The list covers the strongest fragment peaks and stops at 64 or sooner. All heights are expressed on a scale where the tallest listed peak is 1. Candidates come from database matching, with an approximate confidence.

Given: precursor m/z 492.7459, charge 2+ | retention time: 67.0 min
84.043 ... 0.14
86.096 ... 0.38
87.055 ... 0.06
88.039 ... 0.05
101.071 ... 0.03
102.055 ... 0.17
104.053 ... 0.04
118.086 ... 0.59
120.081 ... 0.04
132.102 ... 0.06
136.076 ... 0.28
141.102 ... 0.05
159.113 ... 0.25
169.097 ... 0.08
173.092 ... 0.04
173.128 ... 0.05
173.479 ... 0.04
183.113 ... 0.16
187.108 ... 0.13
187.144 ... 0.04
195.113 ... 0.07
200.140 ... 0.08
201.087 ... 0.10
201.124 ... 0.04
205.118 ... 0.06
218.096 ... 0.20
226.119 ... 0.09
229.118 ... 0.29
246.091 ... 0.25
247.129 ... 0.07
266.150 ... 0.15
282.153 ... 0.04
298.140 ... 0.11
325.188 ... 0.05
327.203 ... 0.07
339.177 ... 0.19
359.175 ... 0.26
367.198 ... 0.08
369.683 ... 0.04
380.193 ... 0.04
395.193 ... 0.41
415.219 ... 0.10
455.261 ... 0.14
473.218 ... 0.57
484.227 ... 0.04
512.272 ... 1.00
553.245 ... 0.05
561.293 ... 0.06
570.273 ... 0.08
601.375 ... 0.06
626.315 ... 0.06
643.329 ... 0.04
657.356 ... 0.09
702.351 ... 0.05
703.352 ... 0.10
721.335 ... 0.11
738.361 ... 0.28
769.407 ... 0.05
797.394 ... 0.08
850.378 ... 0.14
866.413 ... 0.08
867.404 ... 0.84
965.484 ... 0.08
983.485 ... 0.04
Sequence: NMLNPPAEV - 99%
Molecular formula: C42H69N11O14S
Intensity explained: 72%
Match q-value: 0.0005
From protein: X-ray repair cross-complementing protein 5 (XRCC5, P13010)
Position in protein: 514-522
Organism: Homo sapiens
Stretches of unproven order: N1-M2, P6-A7
Peak identities: imm(E-H2O) = 84.043, imm(L/I) = 86.096, a1 = 87.055, imm(E) = 102.055, imm(M) = 104.053, y1 = 118.086, int PA-CO = 141.102, int PA = 169.097, int AE-CO = 173.092, int PP = 195.113, int AE = 201.087, a2 = 218.096, y2-H2O = 229.118, b2 = 246.091, y2 = 247.129, int PPA = 266.150, int PAE = 298.140, int LNP = 325.188, b3 = 359.175, int NPPA = 380.193, int PPAE = 395.193, y4 = 415.219, b4 = 473.218, p-NH3(2+) = 484.227, y5 = 512.272, b5-NH3 = 553.245, b5 = 570.273, y6 = 626.315, b7-NH3 = 721.335, b7 = 738.361, b8-NH3 = 850.378, b8 = 867.404

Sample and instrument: Species sampled: Homo sapiens. Sample details: run type: fraction series; strain: SK-N-MC expressing HLA-A*02:01; material: cells; health: Ewing sarcoma; treatment: untreated; extract: HLA class I peptides (bb7.2 immunoprecipitation); fraction: 8. Was there a digestion step? No, the peptides were measured without protease treatment. Data were collected on Orbitrap Fusion.